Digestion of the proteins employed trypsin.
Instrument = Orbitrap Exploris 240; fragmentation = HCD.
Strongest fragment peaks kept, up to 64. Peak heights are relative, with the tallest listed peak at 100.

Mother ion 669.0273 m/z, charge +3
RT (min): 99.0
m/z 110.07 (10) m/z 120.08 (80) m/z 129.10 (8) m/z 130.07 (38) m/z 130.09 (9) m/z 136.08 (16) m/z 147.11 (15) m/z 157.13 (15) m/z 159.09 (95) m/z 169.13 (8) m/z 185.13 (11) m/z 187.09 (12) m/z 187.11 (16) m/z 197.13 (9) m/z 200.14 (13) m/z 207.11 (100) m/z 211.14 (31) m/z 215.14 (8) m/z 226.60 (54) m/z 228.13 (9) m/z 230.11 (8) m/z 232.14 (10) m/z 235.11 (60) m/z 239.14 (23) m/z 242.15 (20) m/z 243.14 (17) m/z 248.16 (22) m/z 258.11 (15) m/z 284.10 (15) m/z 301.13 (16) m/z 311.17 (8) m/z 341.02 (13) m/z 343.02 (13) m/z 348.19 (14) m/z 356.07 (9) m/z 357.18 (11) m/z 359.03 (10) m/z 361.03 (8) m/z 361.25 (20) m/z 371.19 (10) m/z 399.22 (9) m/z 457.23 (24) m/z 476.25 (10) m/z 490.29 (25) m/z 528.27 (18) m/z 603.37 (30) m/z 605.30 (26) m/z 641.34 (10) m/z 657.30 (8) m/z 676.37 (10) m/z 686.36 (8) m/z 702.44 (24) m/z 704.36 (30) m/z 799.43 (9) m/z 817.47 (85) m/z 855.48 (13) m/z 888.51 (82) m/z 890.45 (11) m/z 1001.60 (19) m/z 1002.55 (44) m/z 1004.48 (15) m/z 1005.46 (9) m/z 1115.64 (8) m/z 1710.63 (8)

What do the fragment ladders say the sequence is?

The precursor has m/z 669.0273 and charge 3+, which gives a neutral mass of 2004.060 Da.

Stepping through the y ions from the C-terminus, beginning from water plus a proton (19.018):
y1 147.11: +128.09 = K
y2 248.16: +101.05 = T
y3 361.25: +113.09 = L/I
y4 490.29: +129.04 = E
y5 603.37: +113.08 = L/I
y6 702.44: +99.07 = V
y7 817.47: +115.03 = D
y8 888.51: +71.04 = A
y9 1001.60: +113.09 = L/I
y10 1115.64: +114.04 = N
From: last y ion; to: whole peptide (MH+); difference: 889.43 = an unassigned stretch

b ladder, read from the N-terminal end, beginning with a proton (1.007):
b2 235.11: +234.10 = possibly A + Y, or F + S, or H + P
b3 348.19: +113.08 = L/I
b4 476.25: +128.06 = Q
b5 605.30: +129.05 = E
b6 704.36: +99.06 = V
b7 890.45: +186.09 = W
b8 1004.48: +114.03 = N

Together the steps give <gap 234.10>LQEVWNLADVLELTK, with each open stretch written as its mass. L stands for leucine or isoleucine, which have the same mass.

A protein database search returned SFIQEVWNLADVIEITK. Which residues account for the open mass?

234.10: SF, 234.100 by calculation
Whole peptide: calculated 2004.057 Da, measured 2004.060.

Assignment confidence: 0.99
Labelled peaks: y(1) = 147.11 | y(2) = 248.16 | y(3) = 361.25 | y(4) = 490.29 | y(5) = 603.37 | y(6) = 702.44 | y(7) = 817.47 | y(8) = 888.51 | y(9) = 1001.60 | y(10) = 1115.64 | b(2) = 235.11 | b(3) = 348.19 | b(4) = 476.25 | b(5) = 605.30 | b(6) = 704.36 | b(7) = 890.45 | b(8) = 1004.48 | y(1)-H2O = 129.10 | y(1)-NH3 = 130.09 | b(6)-H2O = 686.36 | a(2) = 207.11 | a(6) = 676.37 | int. LA-CO = 157.13 | int. LA = 185.13 | int. IT-H2O = 197.13 | int. NL-CO = 200.14 | int. IT = 215.14 | int. NL = 228.13 | int. QE-CO = 230.11 | int. IQ = 242.15 | int. IE = 243.14 | int. QE = 258.11 | int. WN = 301.13 | int. QEV = 357.18 | int. IQE = 371.19 | int. LADV = 399.22 | int. DVIE = 457.23 | imm F = 120.08 | imm W = 159.09